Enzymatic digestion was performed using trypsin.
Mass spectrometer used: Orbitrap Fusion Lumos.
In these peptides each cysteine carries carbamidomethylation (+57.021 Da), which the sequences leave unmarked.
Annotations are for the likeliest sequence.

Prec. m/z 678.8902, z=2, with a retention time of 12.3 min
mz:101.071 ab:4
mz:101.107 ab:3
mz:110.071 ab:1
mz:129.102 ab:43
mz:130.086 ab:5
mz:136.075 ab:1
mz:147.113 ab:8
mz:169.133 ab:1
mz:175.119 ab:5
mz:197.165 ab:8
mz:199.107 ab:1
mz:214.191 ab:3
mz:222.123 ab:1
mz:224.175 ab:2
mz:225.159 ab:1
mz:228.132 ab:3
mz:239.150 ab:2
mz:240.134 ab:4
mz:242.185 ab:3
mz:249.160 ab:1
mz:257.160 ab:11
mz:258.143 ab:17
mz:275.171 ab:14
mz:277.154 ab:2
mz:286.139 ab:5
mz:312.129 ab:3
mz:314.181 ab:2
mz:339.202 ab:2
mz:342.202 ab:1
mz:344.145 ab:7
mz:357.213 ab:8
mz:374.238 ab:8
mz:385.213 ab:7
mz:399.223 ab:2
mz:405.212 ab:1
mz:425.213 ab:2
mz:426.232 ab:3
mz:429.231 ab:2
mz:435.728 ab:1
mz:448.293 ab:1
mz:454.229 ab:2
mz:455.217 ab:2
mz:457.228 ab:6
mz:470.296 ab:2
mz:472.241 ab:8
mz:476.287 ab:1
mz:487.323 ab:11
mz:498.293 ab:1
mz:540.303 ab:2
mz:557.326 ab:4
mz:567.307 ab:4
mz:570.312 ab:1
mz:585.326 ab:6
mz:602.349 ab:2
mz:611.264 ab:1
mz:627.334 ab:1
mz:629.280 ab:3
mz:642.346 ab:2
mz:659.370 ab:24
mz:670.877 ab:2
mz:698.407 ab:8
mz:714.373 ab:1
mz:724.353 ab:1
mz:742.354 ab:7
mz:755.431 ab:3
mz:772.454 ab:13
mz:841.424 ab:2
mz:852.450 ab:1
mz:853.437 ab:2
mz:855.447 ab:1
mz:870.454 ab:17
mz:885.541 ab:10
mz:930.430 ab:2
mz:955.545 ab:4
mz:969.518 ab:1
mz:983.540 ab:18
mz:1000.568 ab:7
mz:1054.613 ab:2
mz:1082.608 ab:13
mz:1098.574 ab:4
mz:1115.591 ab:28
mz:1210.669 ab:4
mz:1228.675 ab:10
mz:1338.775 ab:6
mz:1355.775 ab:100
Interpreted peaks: y1 (147.11) | y3 (374.24) | y4 (487.32) | y5 (602.35) | b3 (342.20) | b4 (457.23) | b5 (570.31) | b6 (627.33) | b7 (755.43) | b8 (870.45) | b8++ (435.73) | b9 (983.54) | b11 (1210.67) | y1-H2O (129.10) | y1-NH3 (130.09) | y3-NH3 (357.21) | y4-NH3 (470.30) | y5-NH3 (585.33) | b8-H2O (852.45) | b10-NH3++ (540.30) | a4 (429.23) | a9 (955.55) | imm. K (101.11)
Proposed peptides: {"DILDIGKDILNK": "secure"}
Chemical formula: C60H105N15O20 | Calculated monoisotopic mass: 1355.7660 Da | Mass error: -0.1 ppm | Backbone bonds with an ion: 8 of 11 | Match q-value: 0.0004 | Measured neutral mass: 1355.766 Da | Stretches of unproven order: D1-L3, L10-N11